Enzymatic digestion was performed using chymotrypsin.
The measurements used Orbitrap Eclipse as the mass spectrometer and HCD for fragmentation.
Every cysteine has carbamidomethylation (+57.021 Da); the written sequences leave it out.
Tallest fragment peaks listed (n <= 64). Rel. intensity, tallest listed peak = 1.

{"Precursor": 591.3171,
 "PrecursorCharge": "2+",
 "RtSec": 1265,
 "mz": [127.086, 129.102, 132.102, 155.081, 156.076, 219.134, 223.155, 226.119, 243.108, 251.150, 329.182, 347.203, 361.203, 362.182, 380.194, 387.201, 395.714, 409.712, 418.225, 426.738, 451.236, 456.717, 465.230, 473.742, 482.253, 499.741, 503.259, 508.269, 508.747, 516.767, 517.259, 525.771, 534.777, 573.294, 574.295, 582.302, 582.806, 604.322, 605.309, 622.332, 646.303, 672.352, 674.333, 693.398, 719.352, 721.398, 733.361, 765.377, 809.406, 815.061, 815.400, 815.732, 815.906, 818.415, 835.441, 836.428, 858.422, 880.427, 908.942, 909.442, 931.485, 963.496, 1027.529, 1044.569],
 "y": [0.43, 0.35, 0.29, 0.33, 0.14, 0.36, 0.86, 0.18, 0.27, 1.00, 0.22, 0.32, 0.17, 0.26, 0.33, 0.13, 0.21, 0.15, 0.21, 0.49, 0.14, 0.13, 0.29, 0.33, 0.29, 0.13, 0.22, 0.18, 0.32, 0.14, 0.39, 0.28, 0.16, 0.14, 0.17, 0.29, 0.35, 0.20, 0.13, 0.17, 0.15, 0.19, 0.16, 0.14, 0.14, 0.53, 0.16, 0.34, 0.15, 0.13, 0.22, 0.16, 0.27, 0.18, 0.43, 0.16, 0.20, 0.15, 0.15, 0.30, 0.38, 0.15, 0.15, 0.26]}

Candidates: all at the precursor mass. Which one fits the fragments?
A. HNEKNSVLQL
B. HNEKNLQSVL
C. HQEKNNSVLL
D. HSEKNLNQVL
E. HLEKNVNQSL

(E)
Count the b and y ions that match: 3 for A, 3 for B, 3 for C, 3 for D and 14 for E.

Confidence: 99%
Peak annotations:
m/z 132.102: y1
m/z 219.134: y2
m/z 931.485: y8
m/z 1044.569: y9
m/z 251.150: b2
m/z 380.194: b3
m/z 622.332: b5
m/z 721.398: b6
m/z 361.203: b6(2+)
m/z 835.441: b7
m/z 418.225: b7(2+)
m/z 963.496: b8
m/z 482.253: b8(2+)
m/z 525.771: b9(2+)
m/z 329.182: y3-H2O
m/z 362.182: b3-H2O
m/z 604.322: b5-H2O
m/z 605.309: b5-NH3
m/z 818.415: b7-NH3
m/z 409.712: b7-NH3(2+)
m/z 473.742: b8-NH3(2+)
m/z 516.767: b9-H2O(2+)
m/z 517.259: b9-NH3(2+)
m/z 223.155: a2
m/z 582.806: p-NH3(2+)
m/z 243.108: int. NQ